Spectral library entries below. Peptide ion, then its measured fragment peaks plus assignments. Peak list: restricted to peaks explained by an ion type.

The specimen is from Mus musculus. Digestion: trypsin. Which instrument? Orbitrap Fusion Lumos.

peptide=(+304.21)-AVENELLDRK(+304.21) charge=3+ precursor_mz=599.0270
102.056 290 immonium E
304.215 525 y2(2+)
305.215 695 cleaved tag
376.253 624 b1
451.321 999 y1
474.815 246 y5(2+)
475.322 711 b2
590.398 215 y2-NH3
596.357 163 y7(2+)
604.366 483 b3
607.424 320 y2
705.427 448 y3-NH3
718.407 473 b4
819.452 215 a5
847.446 592 b5
960.540 209 b6
1188.642 147 b8
1320.746 242 y8
Posterior probability: 99%

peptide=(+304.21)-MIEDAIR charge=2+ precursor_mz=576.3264
102.056 71 immonium E
104.054 69 immonium M
112.088 54 immonium R-NH3
157.109 47 y1-H2O
158.093 162 y1-NH3
175.120 856 y1
271.179 80 y2-NH3
298.103 43 internal EDA-H2O
305.215 134 cleaved tag
316.118 49 internal EDA
342.217 65 y3-NH3
358.163 80 internal IED
359.242 999 y3
429.202 79 internal IEDA
436.257 216 b1
457.243 57 y4-NH3
474.268 235 y4
549.343 119 b2
678.388 111 b3
793.413 525 b4
864.446 180 b5
Posterior probability: 99%

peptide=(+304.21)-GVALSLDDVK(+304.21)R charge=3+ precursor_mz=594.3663
175.120 999 y1
305.216 365 cleaved tag
353.750 392 y3(2+)
362.238 263 b1
411.265 370 y4(2+)
461.308 363 b2
532.344 605 b3
645.425 308 b4
706.495 227 y3
732.461 264 b5
821.517 225 y4
936.541 244 y5
1075.601 283 b8
1136.665 417 y7
1249.741 201 y8
1320.782 324 y9
Posterior probability: 99%

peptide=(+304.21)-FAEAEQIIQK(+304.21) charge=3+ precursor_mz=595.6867
101.072 310 immonium Q
102.056 468 immonium E
120.082 295 immonium F
173.093 107 internal AE-CO
201.087 208 internal AE
240.101 119 internal EQ-H2O
258.111 186 internal EQ
281.682 136 y2-NH3(2+)
305.217 159 cleaved tag
451.322 815 y1
452.285 323 b1
523.322 335 b2
561.367 136 y2-H2O
562.352 340 y2-NH3
579.381 643 y2
652.364 999 b3
692.465 375 y3
723.402 792 b4
852.447 691 b5
Posterior probability: 99%